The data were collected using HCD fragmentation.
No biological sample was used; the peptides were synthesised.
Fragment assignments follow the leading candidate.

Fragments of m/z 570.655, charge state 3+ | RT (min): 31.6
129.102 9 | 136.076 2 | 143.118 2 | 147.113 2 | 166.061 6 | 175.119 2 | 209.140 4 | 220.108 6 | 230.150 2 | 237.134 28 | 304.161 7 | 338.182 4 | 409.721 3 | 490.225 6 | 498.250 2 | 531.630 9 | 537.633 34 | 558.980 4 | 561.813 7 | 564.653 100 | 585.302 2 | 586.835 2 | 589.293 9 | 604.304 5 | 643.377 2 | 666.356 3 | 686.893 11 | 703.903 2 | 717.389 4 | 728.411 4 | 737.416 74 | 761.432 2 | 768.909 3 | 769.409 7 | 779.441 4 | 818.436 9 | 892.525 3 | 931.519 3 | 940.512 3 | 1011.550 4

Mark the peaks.
precursor-H2O³⁺ (564.653) | y13²⁺ (737.416) | y14³⁺ (537.633) | b2 (237.134) | y12²⁺ (686.893) | y5 (589.293) | y7 (818.436) | y2 (304.161) | y4 (490.225) | y13-H2O²⁺ (728.411) | b7 (779.441) | b3 (338.182) | y6 (717.389) | a2 (209.140) | b6 (666.356) | y7²⁺ (409.721) | y8 (931.519) | b8 (892.525) | internal TK (230.150) | y1 (175.119) | b13²⁺ (703.903) | y11²⁺ (643.377) | y10²⁺ (586.835) | b7-H2O (761.432)

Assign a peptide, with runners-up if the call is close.
VHTSLQLITKVGEER
Confidence: 99%